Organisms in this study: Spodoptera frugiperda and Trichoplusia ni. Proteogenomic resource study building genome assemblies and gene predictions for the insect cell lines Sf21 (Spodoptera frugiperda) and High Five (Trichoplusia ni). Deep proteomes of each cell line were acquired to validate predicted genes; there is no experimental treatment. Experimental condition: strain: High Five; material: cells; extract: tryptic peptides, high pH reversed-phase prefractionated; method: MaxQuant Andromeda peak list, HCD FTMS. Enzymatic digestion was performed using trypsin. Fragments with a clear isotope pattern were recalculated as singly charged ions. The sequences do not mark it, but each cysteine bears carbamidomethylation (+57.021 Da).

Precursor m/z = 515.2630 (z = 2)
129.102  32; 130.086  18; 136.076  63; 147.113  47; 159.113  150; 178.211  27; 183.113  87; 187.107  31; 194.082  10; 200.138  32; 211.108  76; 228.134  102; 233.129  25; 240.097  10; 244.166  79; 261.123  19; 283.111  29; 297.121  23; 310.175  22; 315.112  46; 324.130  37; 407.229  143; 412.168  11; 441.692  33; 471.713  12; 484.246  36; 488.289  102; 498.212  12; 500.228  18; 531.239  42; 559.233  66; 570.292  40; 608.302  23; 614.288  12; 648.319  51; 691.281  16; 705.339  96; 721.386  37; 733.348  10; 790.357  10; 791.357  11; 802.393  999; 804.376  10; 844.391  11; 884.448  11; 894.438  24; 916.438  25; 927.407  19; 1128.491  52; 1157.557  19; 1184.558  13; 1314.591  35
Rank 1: LNPGCPFPK
Certainty: very strong
Precursor mass error: +0.1 ppm | Bonds covered: 7 of 8 | Taxon: Trichoplusia ni
Identified fragments: 129.102 = y1-H2O, 130.086 = y1-NH3, 147.113 = y1, 200.138 = a2, 211.108 = b2-NH3, 228.134 = b2, 244.166 = y2, 315.112 = PGC internal, 412.168 = PGCP internal, 488.289 = y4, 559.233 = PGCPF internal, 648.319 = y5, 705.339 = y6, 802.393 = y7, 916.438 = y8